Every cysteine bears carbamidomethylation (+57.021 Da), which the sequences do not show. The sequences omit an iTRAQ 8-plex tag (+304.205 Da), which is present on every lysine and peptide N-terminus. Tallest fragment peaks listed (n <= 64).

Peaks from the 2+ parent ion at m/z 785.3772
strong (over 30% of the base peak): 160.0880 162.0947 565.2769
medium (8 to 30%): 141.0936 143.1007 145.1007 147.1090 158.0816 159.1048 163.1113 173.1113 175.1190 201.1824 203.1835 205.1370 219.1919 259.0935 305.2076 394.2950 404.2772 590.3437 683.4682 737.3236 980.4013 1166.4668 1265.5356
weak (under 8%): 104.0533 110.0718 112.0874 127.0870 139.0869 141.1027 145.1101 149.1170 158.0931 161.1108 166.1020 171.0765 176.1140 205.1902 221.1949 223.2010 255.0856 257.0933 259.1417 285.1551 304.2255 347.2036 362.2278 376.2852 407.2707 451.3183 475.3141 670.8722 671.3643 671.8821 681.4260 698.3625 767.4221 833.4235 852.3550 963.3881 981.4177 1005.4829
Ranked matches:
1) VADQDGDSMATR [99%]
Formula: C55[13C]7H104N19[15N]O25S; Precursor mass error: -0.6 ppm; Backbone bonds with an ion: 8 of 11; Protein match: Reticulocalbin-3 (RCN3, Q96D15); Position in protein: 174-185; Protein's organism: Homo sapiens; Order not fixed by the main ion series: G6-D7, S8-M9, A10-T11
Fragment assignments:
175.12 → y1
347.20 → y3
565.28 → y5
737.32 → y7
852.36 → y8
980.40 → y9
1166.47 → y11
404.28 → b1
475.31 → b2
590.34 → b3
833.42 → b5
1005.48 → b7
158.09 → y1-NH3
259.14 → y2-NH3
963.39 → y9-NH3
376.29 → a1
104.05 → M immonium
112.09 → R-NH3 immonium

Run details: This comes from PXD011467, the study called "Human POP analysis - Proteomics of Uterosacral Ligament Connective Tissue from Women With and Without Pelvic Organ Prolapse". The sample was sourced from Homo sapiens. Sample details: material: uterosacral ligament connective tissue. The proteins had been digested by trypsin. The peptides were measured on Q Exactive.